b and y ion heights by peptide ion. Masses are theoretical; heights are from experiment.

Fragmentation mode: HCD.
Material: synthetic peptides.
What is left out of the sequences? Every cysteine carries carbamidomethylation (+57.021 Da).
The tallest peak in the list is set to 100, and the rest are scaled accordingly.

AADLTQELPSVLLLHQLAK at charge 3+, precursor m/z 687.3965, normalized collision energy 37
143.081 37 b2
147.113 23 y1
218.150 8 y2
258.108 100 b3
371.193 18 b4
459.293 12 y4
472.240 8 b5
596.352 25 y5
609.882 24 y11++
709.436 16 y6
822.520 18 y7
935.604 20 y8
1121.704 12 y10
1218.757 65 y11
1331.841 10 y12

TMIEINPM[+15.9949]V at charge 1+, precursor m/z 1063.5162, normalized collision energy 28
233.095 11 b2
265.122 7 y2
346.180 6 b3
362.174 100 y3
475.222 19 b4
476.217 26 y4
588.306 5 b5
702.349 7 b6

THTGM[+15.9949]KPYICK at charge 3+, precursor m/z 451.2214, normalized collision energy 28
147.113 19 y1
239.114 81 b2
307.143 29 y2
340.162 8 b3
340.675 58 y5++
397.183 7 b4
404.723 15 y6++
420.228 17 y3
506.751 21 y8++
544.218 9 b5
557.275 100 y9++
583.291 19 y4
603.276 17 b10++
680.344 60 y5